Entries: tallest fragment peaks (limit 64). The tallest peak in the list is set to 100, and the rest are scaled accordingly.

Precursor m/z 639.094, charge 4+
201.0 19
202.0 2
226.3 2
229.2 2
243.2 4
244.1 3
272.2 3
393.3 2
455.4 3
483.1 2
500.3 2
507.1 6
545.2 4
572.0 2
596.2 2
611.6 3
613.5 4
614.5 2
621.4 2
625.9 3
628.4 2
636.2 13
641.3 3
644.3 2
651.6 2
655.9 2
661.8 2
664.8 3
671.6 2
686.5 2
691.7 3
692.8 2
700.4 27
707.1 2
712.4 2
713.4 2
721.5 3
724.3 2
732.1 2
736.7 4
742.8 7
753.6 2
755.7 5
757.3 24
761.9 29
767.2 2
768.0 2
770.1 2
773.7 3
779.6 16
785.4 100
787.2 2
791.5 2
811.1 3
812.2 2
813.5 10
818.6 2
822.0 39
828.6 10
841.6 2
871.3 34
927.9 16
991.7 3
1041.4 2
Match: AEAGENKIVELEEELRVVGNNLK (prob. 99%)
Elemental formula: C109H185N31O39
Calculated monoisotopic mass: 2552.3446 Da
Share of listed intensity explained: 53%
Bond coverage: 8 of 22
Protein: Tropomyosin isoforms c/e (lev-11, Q27249)
Residues: 155-177
Organism: Caenorhabditis elegans
Measured neutral mass: 2552.347 Da
Order not shown by the fragments: A1-E2, G4-N6, V9-E10, L11-E12, E13-V17, V18-K23
Ion assignments: y6 (644.3), y11(2+) (636.2), y13(2+) +LE (757.3), y15(2+) +VE (871.3), y16(2+) +I (927.9), y17(2+) +K (991.7), b2 +AE (201.0), b3 +A (272.2), b8 (813.5), b7 or y12(2+) (700.4), y21(3+) or a8 (785.4)

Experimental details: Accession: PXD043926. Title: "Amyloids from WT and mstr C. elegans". The sample under study is from Caenorhabditis elegans. Sample details: strain: N2; genotype: wild type; material: whole worms; time: young adult; extract: amyloid enrichment (water-recovered, NaCl-precipitated insoluble fraction). Protein cleavage by trypsin. Measured on Orbitrap Fusion Lumos (HCD). Expect fragment mass errors of up to 0.5 m/z.